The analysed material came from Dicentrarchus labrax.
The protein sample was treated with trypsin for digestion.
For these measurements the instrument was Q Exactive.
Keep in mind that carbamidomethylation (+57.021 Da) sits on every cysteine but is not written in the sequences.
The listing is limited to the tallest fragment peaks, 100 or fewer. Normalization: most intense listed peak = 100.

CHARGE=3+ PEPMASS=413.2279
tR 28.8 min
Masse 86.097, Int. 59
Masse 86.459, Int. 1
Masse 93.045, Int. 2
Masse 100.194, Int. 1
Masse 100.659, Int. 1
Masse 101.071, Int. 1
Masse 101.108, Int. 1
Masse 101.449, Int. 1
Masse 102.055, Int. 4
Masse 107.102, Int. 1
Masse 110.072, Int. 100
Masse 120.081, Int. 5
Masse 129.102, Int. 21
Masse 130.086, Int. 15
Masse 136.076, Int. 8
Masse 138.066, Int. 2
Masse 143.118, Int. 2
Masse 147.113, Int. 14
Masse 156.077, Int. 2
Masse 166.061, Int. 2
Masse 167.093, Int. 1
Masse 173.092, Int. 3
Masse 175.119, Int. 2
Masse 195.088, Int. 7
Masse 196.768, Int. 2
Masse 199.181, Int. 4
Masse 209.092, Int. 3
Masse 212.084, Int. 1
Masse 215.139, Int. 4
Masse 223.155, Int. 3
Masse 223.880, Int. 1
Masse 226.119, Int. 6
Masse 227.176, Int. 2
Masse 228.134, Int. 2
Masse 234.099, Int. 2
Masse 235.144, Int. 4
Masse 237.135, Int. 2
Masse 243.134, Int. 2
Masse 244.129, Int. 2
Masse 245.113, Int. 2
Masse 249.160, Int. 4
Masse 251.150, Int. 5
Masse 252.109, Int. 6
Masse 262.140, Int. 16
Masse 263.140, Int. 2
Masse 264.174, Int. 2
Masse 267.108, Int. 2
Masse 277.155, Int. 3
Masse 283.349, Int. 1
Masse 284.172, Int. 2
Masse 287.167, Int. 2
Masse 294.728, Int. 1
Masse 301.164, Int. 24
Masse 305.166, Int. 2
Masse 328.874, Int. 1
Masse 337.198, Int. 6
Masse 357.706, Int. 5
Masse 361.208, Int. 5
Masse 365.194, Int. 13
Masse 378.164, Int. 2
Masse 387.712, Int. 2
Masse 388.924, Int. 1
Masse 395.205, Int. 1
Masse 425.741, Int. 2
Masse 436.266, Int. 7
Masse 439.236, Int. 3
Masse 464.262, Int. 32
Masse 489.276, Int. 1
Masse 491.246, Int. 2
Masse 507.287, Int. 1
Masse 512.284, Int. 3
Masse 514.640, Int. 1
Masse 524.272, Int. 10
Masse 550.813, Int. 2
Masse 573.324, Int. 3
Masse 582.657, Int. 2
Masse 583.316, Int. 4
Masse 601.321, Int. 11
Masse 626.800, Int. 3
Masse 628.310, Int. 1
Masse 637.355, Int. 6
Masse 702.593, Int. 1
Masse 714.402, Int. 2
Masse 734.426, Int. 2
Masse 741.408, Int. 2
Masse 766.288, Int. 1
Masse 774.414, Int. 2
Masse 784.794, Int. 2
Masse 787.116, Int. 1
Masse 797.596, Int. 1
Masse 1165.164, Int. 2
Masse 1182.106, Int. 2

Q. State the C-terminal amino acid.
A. K, lysine.

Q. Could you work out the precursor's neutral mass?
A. 1236.662 Da, from (m/z − 1.00728) × 3.

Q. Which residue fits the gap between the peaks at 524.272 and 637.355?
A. They sit 113.083 apart, and that matches leucine or isoleucine (L/I) (residue mass 113.084).

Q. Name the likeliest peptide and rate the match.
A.
1. HGGIVHIYVDK [high, 99%]

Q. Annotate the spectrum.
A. 147.113 (y1) | 262.140 (y2) | 361.208 (y3) | 524.272 (y4) | 637.355 (y5) | 774.414 (y6) | 387.712 (y6^2+) | 550.813 (y10^2+) | 195.088 (b2) | 252.109 (b3) | 365.194 (b4) | 464.262 (b5) | 601.321 (b6) | 301.164 (b6^2+) | 714.402 (b7) | 357.706 (b7^2+) | 439.236 (b8^2+) | 129.102 (y1-18) | 130.086 (y1-17) | 244.129 (y2-18) | 245.113 (y2-17) | 234.099 (b3-18) | 583.316 (b6-18) | 167.093 (a2) | 337.198 (a4) | 436.266 (a5) | 573.324 (a6) | 223.155 (int. HI-28) | 228.134 (int. GGI) | 235.144 (int. YV-28) | 237.135 (int. VH) | 249.160 (int. IY-28) | 251.150 (int. HI) | 263.140 (int. YV) | 277.155 (int. IY) | 378.164 (int. YVD) | 86.097 (immonium L/I) | 101.108 (immonium K) | 110.072 (immonium H) | 136.076 (immonium Y)